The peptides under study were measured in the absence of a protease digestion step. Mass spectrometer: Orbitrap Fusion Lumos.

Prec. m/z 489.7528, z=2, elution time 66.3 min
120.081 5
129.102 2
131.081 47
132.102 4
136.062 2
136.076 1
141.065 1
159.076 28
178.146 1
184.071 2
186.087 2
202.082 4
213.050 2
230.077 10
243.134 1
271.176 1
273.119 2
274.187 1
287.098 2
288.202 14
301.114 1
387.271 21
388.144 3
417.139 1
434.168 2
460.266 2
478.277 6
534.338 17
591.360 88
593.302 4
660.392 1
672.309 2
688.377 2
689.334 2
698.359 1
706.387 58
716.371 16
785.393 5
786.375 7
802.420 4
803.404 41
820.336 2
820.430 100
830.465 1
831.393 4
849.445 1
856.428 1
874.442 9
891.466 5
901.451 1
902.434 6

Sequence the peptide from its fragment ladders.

The precursor's neutral mass is 977.491 Da, given m/z 489.7528 and charge 2+.

Stepping through the y ions from the C-terminus, beginning from water plus a proton (19.018):
y1 132.102: +113.084 = L/I
y2 288.202: +156.100 = R
y3 387.271: +99.069 = V
y4 534.338: +147.067 = F
y5 591.360: +57.022 = G
y6 706.387: +115.027 = D
y7 820.430: +114.043 = N
y8 891.466: +71.036 = A
Whole peptide (MH+) minus the last y ion: 87.03 = S

For the b series, read from the N-terminus and start from a proton (1.007):
b2 159.076: +158.069 = possibly A + S, or G + T
b3 273.119: +114.043 = N
b4 388.144: +115.025 = D

Answer: the peptide is SANDGFVRL, with calculated mass 977.493 Da. Caveat: nothing in these steps tells L from I.

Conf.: firm
Identified fragments: F immonium = 120.081, a2 = 131.081, y1 = 132.102, b2-H2O = 141.065, b2 = 159.076, int. AN = 186.087, int. ND-CO = 202.082, int. ND = 230.077, y2-NH3 = 271.176, b3 = 273.119, int. NDG = 287.098, y2 = 288.202, int. AND = 301.114, y3 = 387.271, b4 = 388.144, int. NDGF = 434.168, int. GFVR = 460.266, y4 = 534.338, y5 = 591.360, y6-H2O = 688.377, y6 = 706.387, y7-H2O = 802.420, y7-NH3 = 803.404, y7 = 820.430, y8-NH3 = 874.442, y8 = 891.466